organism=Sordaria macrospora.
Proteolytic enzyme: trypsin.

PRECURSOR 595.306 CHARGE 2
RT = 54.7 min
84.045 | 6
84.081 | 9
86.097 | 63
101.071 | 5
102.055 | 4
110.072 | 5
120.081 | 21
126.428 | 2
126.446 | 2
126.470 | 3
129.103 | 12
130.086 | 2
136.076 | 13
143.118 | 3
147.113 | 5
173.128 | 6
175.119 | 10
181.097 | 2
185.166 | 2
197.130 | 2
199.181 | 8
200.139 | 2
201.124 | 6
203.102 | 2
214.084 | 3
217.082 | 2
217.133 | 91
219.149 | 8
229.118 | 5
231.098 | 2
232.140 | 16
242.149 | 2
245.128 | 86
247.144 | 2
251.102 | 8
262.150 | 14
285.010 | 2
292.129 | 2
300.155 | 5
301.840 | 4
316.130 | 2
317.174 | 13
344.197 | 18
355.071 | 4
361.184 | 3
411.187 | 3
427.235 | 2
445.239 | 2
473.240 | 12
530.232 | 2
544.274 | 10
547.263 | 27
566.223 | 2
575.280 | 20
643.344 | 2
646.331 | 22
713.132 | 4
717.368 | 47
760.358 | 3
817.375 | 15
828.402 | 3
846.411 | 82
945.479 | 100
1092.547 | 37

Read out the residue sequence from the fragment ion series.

The precursor appears at m/z 595.306 with charge 2+; its neutral mass is 1188.597 Da.

The y series is read from the C-terminus and starts from water plus a proton (19.018):
y1 175.119: +156.101 = R
y2 232.140: +57.021 = G
y3 361.184: +129.044 = E
y4 547.263: +186.079 = W
y5 646.331: +99.068 = V
y6 717.368: +71.037 = A
y7 846.411: +129.043 = E
y8 945.479: +99.068 = V
y9 1092.547: +147.068 = F
MH+ minus the last y ion: 97.06 = P

For the b series, read from the N-terminus and start from a proton (1.007):
b2 245.128: +244.121 = a gap (could be F + P, or L/I + M, in either order)
b3 344.197: +99.069 = V
b4 473.240: +129.043 = E
b5 544.274: +71.034 = A
b6 643.344: +99.070 = V

Result: PFVEAVWEGR, 1188.593 Da (calculated).

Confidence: 0.99
Ion assignments:
84.045 → Imm-E-H2O
102.055 → Imm-E
120.081 → Imm-F
175.119 → y1
201.124 → VE-CO internal
217.133 → a2
219.149 → FV-CO internal
229.118 → VE internal
232.140 → y2
245.128 → b2
247.144 → FV internal
300.155 → VEA internal
316.130 → WE internal
344.197 → b3
361.184 → y3
473.240 → b4
530.232 → y4-NH3
544.274 → b5
547.263 → y4
643.344 → b6
646.331 → y5
717.368 → y6
828.402 → y7-H2O
846.411 → y7
945.479 → y8
1092.547 → y9